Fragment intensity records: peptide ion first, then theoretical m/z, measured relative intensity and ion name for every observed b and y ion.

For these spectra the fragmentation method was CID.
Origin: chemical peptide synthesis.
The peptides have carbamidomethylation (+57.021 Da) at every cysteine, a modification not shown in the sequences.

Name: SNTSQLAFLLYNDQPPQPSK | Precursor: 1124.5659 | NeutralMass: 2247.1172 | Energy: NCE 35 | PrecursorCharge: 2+
331.1976	11.35 y3
390.1619	0.15 b4
459.2562	0.47 y4
518.2205	0.58 b5
556.3090	5.75 y5
587.2804	0.17 y10++
631.3046	2.17 b6
643.8224	0.20 y11++
653.3617	100.00 y6
700.3644	0.15 y12++
702.3417	3.85 b7
773.8986	0.62 y13++
781.4203	7.97 y7
809.4172	0.11 y14++
849.4101	7.46 b8
865.9592	0.31 y15++
896.4472	10.12 y8
929.9885	1.07 y16++
962.4942	15.44 b9
1010.4902	38.67 y9
1024.0283	0.65 y18++
1075.5782	25.85 b10
1081.0498	0.60 y19++
1173.5535	59.23 y10
1238.6416	16.94 b11
1286.6376	43.77 y11
1352.6844	5.03 b12
1399.7216	28.91 y12
1467.7114	10.33 b13
1546.7900	22.99 y13
1595.7700	58.15 b14
1617.8271	11.35 y14
1692.8228	3.36 b15
1730.9113	4.24 y15
1789.8755	0.37 b16
1858.9697	0.30 y16
1917.9341	34.18 b17
//

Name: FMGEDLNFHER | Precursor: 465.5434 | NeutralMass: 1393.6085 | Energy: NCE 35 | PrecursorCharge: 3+
175.1190	0.39 y1
221.1139	0.09 y3++
279.1162	5.94 b2
294.6481	0.32 y4++
304.1616	0.56 y2
336.1376	0.41 b3
351.6695	0.67 y5++
408.2116	2.43 y6++
441.2205	1.05 y3
465.7250	0.02 y7++
530.2463	1.38 y8++
546.2344	0.18 b9++
558.7571	100.00 y9++
580.2072	0.75 b5
588.2889	0.84 y4
610.7557	0.19 b10++
624.2773	11.00 y10++
693.2913	0.09 b6
702.3318	0.95 y5
807.3342	0.08 b7
815.4158	0.27 y6
930.4428	0.20 y7
954.4026	0.01 b8
1091.4615	0.01 b9
1116.5068	0.01 y9
//

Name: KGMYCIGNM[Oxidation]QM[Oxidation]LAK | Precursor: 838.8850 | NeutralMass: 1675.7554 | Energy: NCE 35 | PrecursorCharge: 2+
317.1642	3.05 b3
331.2340	1.66 y3
434.2068	1.70 y7++
478.2694	5.02 y4
480.2275	8.28 b4
519.2595	3.25 y9++
536.2247	1.44 b9++
599.2748	2.46 y10++
600.2540	2.27 b10++
606.3279	2.38 y5
640.2582	7.15 b5
680.8065	1.51 y11++
730.3137	4.97 b12++
746.3268	8.91 y12++
753.3422	18.23 b6
753.3633	18.23 y6
765.8322	11.38 b13++
774.8375	100.00 y13++
810.3637	22.34 b7
867.4063	4.22 y7
924.4066	18.18 b8
924.4277	18.18 y8
1037.5118	6.70 y9
1071.4420	1.71 b9
1197.5425	6.02 y10
1199.5006	0.74 b10
1346.5360	2.00 b11
1360.6058	2.43 y11
1459.6201	3.56 b12
1530.6572	5.54 b13
1548.6677	2.87 y13
//

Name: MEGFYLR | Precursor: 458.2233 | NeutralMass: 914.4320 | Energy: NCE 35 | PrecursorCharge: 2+
175.1190	1.60 y1
261.0904	35.40 b2
288.2030	3.08 y2
299.6710	0.08 y4++
318.1118	4.68 b3
328.1818	0.28 y5++
392.7030	0.49 y6++
451.2664	14.16 y3
465.1802	1.10 b4
598.3348	5.13 y4
628.2435	0.68 b5
655.3562	100.00 y5
741.3276	0.95 b6
784.3988	20.53 y6
//

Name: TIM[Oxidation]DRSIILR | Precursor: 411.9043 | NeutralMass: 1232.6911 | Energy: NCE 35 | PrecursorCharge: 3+
175.1190	0.38 y1
201.1472	0.43 y3++
215.1390	6.70 b2
257.6892	0.13 y4++
288.2030	1.31 y2
301.2052	0.08 y5++
317.1549	0.45 b5++
360.6709	0.73 b6++
362.1744	0.50 b3
379.2558	1.34 y6++
401.2871	6.05 y3
417.2129	0.37 b7++
436.7693	3.54 y7++
473.7549	0.33 b8++
477.2014	0.15 b4
510.2870	100.00 y8++
514.3712	0.62 y4
530.2970	0.07 b9++
566.8290	2.78 y9++
601.4032	0.47 y5
633.3025	0.17 b5
720.3345	0.48 b6
833.4186	0.23 b7
946.5026	0.01 b8
//

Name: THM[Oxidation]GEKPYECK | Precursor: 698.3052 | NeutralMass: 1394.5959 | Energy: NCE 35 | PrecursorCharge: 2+
239.1139	3.99 b2
307.1435	65.62 y2
348.6547	0.08 y5++
386.1493	33.01 b3
399.1842	1.39 b7++
412.7022	0.33 y6++
436.1860	8.29 y3
443.1707	2.87 b4
477.2235	1.60 y7++
545.2371	4.28 b9++
572.2133	34.64 b5
599.2494	7.62 y4
625.2524	95.12 b10++
647.7814	5.05 y10++
700.3083	1.16 b6
797.3610	1.67 b7
824.3971	48.46 y6
953.4397	10.81 y7
960.4244	12.43 b8
1010.4612	100.00 y8
1089.4669	80.08 b9
1157.4966	0.77 y9
1249.4977	13.81 b10
//

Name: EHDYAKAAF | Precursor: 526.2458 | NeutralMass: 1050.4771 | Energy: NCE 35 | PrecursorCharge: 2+
166.0863	32.47 y1
237.1234	18.88 y2
254.1499	1.10 y5++
267.1088	39.14 b2
308.1605	8.07 y3
372.6692	2.01 b6++
382.1357	16.37 b3
408.1878	6.90 b7++
436.2554	30.79 y4
443.7063	58.35 b8++
461.7245	39.04 y8++
507.2926	40.80 y5
545.1990	5.84 b4
616.2361	15.71 b5
670.3559	40.89 y6
744.3311	8.68 b6
785.3828	100.00 y7
815.3682	7.34 b7
886.4053	11.79 b8
922.4418	0.27 y8
//

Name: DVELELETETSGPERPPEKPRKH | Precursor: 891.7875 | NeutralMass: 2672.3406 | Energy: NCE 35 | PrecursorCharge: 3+
269.1664	1.35 y4++
284.1717	0.23 y2
333.2139	1.72 y5++
344.1452	10.86 b3
440.2728	1.32 y3
446.2616	1.25 y7++
457.2293	7.34 b4
494.7880	6.76 y8++
537.3256	3.44 y4
572.8385	15.30 y9++
586.2719	11.29 b5
637.3598	5.14 y10++
665.4205	7.71 y5
685.8862	19.40 y11++
699.3560	10.67 b6
714.3969	39.16 y12++
757.9130	30.35 y13++
794.4631	1.60 y6
808.4368	53.42 y14++
828.3986	13.07 b7
843.3969	9.66 b15++
872.9581	37.52 y15++
923.4819	68.55 y16++
929.4462	3.40 b8
940.4496	0.22 b17++
988.0032	80.22 y17++
988.5687	80.22 y8
1004.9709	0.31 b18++
1044.5453	100.00 y18++
1069.0184	1.78 b19++
1109.0665	77.15 y19++
1117.5448	1.61 b20++
1144.6698	1.91 y9
1159.5365	3.16 b10
1165.6086	40.06 y20++
1195.5953	4.71 b21++
1230.1299	29.49 y21++
1246.5685	3.33 b11
1279.6641	0.63 y22++
1303.5900	0.86 b12
1370.7651	0.38 y11
1400.6427	0.38 b13
1427.7866	0.14 y12
1514.8186	2.62 y13
1529.6853	1.77 b14
1685.7865	1.96 b15
1879.8920	0.18 b17
1974.9991	0.11 y17
//